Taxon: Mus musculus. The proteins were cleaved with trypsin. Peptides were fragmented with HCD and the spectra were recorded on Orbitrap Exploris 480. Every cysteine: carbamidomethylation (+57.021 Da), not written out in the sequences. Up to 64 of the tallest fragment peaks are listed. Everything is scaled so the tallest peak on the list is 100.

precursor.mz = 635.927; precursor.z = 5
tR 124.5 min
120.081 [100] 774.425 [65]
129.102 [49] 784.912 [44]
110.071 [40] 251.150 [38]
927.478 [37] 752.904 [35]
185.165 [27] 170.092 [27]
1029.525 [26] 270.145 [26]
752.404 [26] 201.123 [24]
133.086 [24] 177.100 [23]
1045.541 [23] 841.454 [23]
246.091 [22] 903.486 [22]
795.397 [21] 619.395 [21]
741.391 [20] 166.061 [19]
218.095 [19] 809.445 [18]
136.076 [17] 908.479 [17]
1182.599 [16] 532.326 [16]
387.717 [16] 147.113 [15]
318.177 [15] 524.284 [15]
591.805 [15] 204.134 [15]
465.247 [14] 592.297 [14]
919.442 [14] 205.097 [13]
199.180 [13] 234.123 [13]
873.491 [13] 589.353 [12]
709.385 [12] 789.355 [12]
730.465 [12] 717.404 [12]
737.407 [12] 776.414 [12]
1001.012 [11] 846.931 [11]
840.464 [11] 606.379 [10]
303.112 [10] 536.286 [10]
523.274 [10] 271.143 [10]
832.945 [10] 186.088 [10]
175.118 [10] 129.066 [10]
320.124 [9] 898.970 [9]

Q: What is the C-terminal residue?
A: Lysine, K.

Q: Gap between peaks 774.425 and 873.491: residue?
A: The difference is 99.066, which corresponds to valine (V), residue mass 99.068.

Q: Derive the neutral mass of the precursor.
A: 3174.599 Da, where the mass equals 5 times (m/z − 1.00728).

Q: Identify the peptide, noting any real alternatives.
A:
1) IHPLAGQGVNMGFGDISSLVHHLSTAAFNGK [99%]

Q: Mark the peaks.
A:
mz,ion
110.071,imm H
120.081,imm F
129.066,internal-AG
129.102,y1-H2O+
147.113,y1+
186.088,internal-GQ
201.123,internal-IS
204.134,y2+
205.097,internal-GF
218.095,internal-NM-CO
246.091,internal-NM
251.150,b2+
303.112,internal-NMG
318.177,y3+
320.124,internal-FGD
387.717,b8++
465.247,y4+
523.274,y10++
524.284,internal-PLAGQG
532.326,b5+
536.286,y5+
591.805,y11++
717.404,b7+
741.391,y14++
774.425,b8+
784.912,y15++
795.397,y8+
832.945,y16-NH3++
841.454,y16++
873.491,b9+
898.970,y17++
908.479,y9+
927.478,y18++
1001.012,y19++
1029.525,y20++
1045.541,y10+
1182.599,y11+